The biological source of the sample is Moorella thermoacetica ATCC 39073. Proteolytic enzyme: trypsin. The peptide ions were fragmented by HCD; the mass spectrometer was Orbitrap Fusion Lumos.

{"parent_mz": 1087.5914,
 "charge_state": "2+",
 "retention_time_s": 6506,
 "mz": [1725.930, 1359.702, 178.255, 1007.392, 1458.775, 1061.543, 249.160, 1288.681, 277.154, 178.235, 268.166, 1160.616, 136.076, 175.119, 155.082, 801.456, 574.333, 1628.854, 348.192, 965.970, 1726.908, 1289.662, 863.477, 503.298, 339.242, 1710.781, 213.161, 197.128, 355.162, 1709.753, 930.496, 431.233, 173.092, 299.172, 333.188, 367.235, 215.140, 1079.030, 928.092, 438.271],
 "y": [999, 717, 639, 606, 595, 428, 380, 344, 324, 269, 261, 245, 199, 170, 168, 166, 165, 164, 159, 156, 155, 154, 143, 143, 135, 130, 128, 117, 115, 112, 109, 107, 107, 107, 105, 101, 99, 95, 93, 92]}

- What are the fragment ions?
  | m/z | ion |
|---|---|
| 175.119 | y(1) +R |
| 333.188 | y(3) +TG |
| 503.298 | y(5) +GL |
| 574.333 | y(6) +A |
| 801.456 | y(8) +QV |
| 930.496 | y(9) +E |
| 1061.543 | y(10) +M |
| 1160.616 | y(11) +V |
| 1288.681 | y(12) +Q |
| 1359.702 | y(13) +A |
| 1458.775 | y(14) +V |
| 1628.854 | y(16) +GI |
| 1725.930 | y(17) +P |
| 863.477 | y(17)++ |
| 277.154 | b(2) +YL |
| 348.192 | b(3) +A |
| 431.233 | b(4)-H2O |
| 249.160 | a(2) |
| 155.082 | PG internal |
| 173.092 | AT internal |
| 197.128 | LT-H2O internal |
| 213.161 | IV internal |
| 215.140 | LT internal |
| 268.166 | PGI internal |
| 299.172 | VAQ internal |
| 367.235 | PGIV internal |
| 438.271 | PGIVA internal |
| 136.076 | Imm-Y |

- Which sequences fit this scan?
  YLATPGIVAQVMEQVAGLTGR
ID confidence: almost certain, 99%
Next best: none